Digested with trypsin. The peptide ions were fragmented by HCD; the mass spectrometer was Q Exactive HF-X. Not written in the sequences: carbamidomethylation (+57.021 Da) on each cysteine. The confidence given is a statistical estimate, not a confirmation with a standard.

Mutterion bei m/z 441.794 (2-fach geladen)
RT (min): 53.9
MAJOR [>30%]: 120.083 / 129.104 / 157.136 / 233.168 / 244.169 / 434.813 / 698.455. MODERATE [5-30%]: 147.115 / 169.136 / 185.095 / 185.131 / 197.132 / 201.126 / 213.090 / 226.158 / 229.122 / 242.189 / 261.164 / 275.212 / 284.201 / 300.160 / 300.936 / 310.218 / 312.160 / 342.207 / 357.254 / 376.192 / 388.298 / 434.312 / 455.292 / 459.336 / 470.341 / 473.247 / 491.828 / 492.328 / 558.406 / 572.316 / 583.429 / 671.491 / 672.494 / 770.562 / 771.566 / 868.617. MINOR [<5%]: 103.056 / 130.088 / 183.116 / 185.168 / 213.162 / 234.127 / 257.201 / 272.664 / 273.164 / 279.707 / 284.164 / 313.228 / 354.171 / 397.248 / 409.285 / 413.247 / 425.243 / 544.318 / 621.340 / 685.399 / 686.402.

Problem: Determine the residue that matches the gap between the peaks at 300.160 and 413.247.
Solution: The two peaks differ by 113.087; this matches leucine or isoleucine (L/I), residue mass 113.084.

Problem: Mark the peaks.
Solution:
* 147.115 = y1+
* 244.169 = y2+
* 357.254 = y3+
* 470.341 = y4+
* 583.429 = y5+
* 698.455 = y6+
* 185.131 = b2+
* 300.160 = b3+
* 413.247 = b4+
* 129.104 = y1-H2O+
* 130.088 = y1-NH3+
* 226.158 = y2-H2O+
* 157.136 = a2+
* 342.207 = LDI internal
* 455.292 = LDIL internal

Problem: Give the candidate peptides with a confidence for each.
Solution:
1. ALDILLPK (prob. 99%)